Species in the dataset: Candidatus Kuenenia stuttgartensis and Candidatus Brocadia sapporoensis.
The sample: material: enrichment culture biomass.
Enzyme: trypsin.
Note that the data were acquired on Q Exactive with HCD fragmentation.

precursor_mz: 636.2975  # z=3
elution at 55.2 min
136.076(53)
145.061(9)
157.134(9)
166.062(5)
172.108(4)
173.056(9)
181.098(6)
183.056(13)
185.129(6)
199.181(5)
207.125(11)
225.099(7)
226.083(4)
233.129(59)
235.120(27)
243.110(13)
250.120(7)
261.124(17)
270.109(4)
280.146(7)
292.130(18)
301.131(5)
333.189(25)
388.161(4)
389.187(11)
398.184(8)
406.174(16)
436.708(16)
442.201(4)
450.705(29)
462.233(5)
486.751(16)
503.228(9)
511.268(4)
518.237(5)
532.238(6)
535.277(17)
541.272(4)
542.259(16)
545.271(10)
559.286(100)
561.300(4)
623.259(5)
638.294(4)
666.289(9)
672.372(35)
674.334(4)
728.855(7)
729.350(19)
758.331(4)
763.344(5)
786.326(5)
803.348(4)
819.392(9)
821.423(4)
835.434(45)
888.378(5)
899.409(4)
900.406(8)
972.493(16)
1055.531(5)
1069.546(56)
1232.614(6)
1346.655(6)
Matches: {"GDPYQNYPHYIPEGSR[Methyl]": "more likely than not, 75%"}
Neutral mass: 1905.871 Da
Identified fragments: {"559.29": "y5+", "233.13": "internal-PY-CO", "1069.55": "y9+", "136.08": "imm Y", "835.43": "y7+", "672.37": "y6+", "235.12": "internal-PH", "333.19": "y3+", "729.35": "y12-NH3++", "292.13": "internal-YQ", "261.12": "internal-PY", "535.28": "y9++", "486.75": "y8++", "406.17": "internal-YQN", "542.26": "y5-NH3+", "972.49": "y8+", "243.11": "internal-QN", "207.13": "internal-PH-CO", "145.06": "a2+", "819.39": "y13++", "173.06": "b2+", "503.23": "internal-PYQN", "666.29": "b11-NH3++", "398.18": "internal-YPH", "728.86": "y12-H2O++", "280.15": "y5++", "1346.66": "y11+", "1232.61": "y10+", "763.34": "internal-PYQNYP", "462.23": "y4+", "301.13": "internal-HY", "270.11": "b3+", "511.27": "internal-PHYI", "172.11": "y1-NH3+", "541.27": "y5-H2O+"}